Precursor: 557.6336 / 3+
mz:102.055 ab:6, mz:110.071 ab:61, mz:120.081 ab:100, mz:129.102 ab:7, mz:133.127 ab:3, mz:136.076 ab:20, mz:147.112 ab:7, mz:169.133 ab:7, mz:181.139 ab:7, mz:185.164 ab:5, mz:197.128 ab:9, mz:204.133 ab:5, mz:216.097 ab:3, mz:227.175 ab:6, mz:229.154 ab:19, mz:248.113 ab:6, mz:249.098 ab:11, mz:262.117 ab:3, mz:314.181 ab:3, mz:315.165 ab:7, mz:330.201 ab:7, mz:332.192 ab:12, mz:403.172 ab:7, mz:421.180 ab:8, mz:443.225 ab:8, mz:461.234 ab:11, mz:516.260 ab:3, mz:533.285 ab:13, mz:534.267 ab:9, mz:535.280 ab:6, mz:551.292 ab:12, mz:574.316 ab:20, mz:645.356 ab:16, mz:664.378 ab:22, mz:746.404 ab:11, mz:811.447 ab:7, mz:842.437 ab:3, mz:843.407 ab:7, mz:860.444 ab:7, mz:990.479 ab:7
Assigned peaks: 120.081 (imm F); 110.071 (imm H); 664.378 (b6); 574.316 (y5); 645.356 (y6); 533.285 (b5-H2O); 551.292 (b5); 332.192 (y3); 746.404 (y7); 249.098 (b2-NH3); 461.234 (y4); 534.267 (b5-NH3); 421.180 (b4-NH3); 443.225 (y4-H2O); 315.165 (y3-NH3); 811.447 (b7); 860.444 (y8); 990.479 (y9-NH3); 843.407 (y8-NH3); 129.102 (y1-H2O); 147.112 (y1); 248.113 (b2-H2O); 102.055 (imm E); 227.175 (LL internal); 204.133 (y2); 842.437 (y8-H2O); 262.117 (FN internal); 314.181 (y6-H2O++); 216.097 (NT internal)
Hits: {"QHATLLFNTALEQGK": "99%"}
Chemical formula: C74H119N21O23
Matched intensity: 81%
Bond coverage: 10 of 14
Source protein: Guanine nucleotide exchange factor subunit RIC1 (RIC1, Q4ADV7)

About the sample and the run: The material is from Homo sapiens. Recorded for this sample: material: cultured cells; method: SILAC triplex (light, medium, heavy), Q Exactive HCD DDA; mixed cell types: embryonic stem cells, embryonic stem cell-derived MSC, bone marrow-derived MSC; extract: chromatin-bound protein fraction; fraction: 7. The digesting enzyme was trypsin. These are HCD spectra.